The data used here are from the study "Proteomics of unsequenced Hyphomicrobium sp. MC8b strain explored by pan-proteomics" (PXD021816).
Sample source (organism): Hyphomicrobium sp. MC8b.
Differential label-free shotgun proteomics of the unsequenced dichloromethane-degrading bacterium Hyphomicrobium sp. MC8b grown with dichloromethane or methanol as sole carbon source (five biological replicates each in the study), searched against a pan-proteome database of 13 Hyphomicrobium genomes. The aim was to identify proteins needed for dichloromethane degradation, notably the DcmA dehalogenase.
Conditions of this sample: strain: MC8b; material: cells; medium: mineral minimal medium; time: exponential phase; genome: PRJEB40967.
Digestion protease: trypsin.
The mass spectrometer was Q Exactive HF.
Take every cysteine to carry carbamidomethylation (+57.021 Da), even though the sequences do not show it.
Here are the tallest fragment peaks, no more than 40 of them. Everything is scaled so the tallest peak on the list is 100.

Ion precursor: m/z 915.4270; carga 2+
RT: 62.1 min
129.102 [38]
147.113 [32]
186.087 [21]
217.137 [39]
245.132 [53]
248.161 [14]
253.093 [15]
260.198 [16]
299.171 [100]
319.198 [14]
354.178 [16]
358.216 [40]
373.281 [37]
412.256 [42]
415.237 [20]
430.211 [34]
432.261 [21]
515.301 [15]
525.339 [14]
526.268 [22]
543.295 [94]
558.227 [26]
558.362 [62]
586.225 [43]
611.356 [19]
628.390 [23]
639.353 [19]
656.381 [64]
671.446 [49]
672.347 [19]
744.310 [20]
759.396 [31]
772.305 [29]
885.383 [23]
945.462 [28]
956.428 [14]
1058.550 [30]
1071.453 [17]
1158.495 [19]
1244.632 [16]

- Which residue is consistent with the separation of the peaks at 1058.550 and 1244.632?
  The match is tryptophan (W): gap 186.082, residue mass 186.079.

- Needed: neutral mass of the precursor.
  The expression (m/z − 1.00728) × 2 evaluates to 1828.839 Da.

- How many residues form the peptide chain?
  Length: 16 residues.

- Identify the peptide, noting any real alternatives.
  DAFDHWLADSPQQATK
ID confidence: 0.99

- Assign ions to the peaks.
  129.102: y1-H2O
147.113: y1
248.161: y2
319.198: y3
354.178: internal PQQ
558.227: a5
586.225: b5
744.310: a6
759.396: y7
772.305: b6
885.383: b7
945.462: y9
956.428: b8
1058.550: y10
1071.453: b9
1158.495: b10
1244.632: y11

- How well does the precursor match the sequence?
  A theoretical m/z of 915.4263 puts the error at +0.8 ppm.

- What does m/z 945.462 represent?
  m/z 945.462 = y9; the last 9 residues (ADSPQQATK), charge 1+.